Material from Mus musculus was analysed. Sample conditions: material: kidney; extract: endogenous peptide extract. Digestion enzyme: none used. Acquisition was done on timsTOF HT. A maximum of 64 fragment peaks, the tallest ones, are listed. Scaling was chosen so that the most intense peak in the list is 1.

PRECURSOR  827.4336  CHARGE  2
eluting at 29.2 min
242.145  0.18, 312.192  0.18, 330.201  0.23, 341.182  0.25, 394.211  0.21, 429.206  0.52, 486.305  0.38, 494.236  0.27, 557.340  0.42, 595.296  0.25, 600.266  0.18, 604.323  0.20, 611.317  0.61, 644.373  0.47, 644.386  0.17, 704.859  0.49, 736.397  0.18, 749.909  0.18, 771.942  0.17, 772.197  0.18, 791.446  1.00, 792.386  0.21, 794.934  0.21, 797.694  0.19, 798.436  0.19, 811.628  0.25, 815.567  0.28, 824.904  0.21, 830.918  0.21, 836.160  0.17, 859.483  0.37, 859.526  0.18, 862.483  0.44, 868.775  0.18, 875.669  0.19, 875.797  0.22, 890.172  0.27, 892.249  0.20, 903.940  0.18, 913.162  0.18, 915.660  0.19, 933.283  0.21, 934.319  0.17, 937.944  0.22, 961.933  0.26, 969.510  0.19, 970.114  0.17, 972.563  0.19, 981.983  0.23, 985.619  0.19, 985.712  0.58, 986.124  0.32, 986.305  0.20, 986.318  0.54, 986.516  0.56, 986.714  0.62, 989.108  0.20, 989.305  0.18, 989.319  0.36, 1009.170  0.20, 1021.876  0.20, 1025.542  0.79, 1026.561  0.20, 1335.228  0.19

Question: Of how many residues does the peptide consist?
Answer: The peptide has 16 residues.

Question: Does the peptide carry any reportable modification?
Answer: No, none.

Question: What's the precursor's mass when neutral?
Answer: Using (m/z − 1.00728) × 2, the mass is 1652.853 Da.

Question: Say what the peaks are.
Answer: y3-H2O at 312.192, y3 at 330.201, b5 at 429.206, y4 at 486.305, y5 at 557.340, y11-H2O^2 at 604.323, b7-H2O at 611.317, y6 at 644.373, y7 at 791.446, b8 at 792.386, y8 at 862.483, y9 at 1025.542

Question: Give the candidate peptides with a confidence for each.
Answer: AAAQSTVYAFSARPLT, high

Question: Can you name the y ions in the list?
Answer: y3, y4, y5, y6, y7, y8 and y9.

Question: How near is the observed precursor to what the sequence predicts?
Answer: The computed m/z is 827.4334; the error is therefore +0.3 ppm.

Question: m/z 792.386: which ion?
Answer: That's b8 at m/z 792.386, in other words the first 8 residues (AAAQSTVY), charge 1+.